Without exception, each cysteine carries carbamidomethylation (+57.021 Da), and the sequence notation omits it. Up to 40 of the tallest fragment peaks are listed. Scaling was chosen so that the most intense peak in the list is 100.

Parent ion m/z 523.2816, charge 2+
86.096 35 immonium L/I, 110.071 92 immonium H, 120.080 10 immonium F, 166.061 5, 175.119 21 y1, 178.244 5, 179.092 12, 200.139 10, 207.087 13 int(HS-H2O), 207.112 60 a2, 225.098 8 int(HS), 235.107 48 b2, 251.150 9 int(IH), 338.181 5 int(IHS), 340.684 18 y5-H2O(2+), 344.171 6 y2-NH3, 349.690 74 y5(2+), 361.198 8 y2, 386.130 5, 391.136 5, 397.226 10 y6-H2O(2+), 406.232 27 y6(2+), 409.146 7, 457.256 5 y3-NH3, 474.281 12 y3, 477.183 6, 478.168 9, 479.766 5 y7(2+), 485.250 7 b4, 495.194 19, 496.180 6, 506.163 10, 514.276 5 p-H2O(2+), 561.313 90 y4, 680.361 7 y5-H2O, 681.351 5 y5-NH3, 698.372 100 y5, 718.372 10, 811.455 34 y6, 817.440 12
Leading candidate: SFIHSIWR
Chance of being right: 99%
Modifications: none
Formula: C50H72N14O11
Calculated monoisotopic mass: 1044.5505 Da
Explained intensity: 85%
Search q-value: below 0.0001
Measured neutral mass: 1044.549 Da
Stretches of unproven order: none

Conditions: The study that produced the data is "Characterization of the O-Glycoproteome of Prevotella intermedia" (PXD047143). Material from Prevotella intermedia ATCC 25611 = DSM 20706 was analysed. Proteolysis: trypsin. Acquired on Orbitrap Fusion Lumos.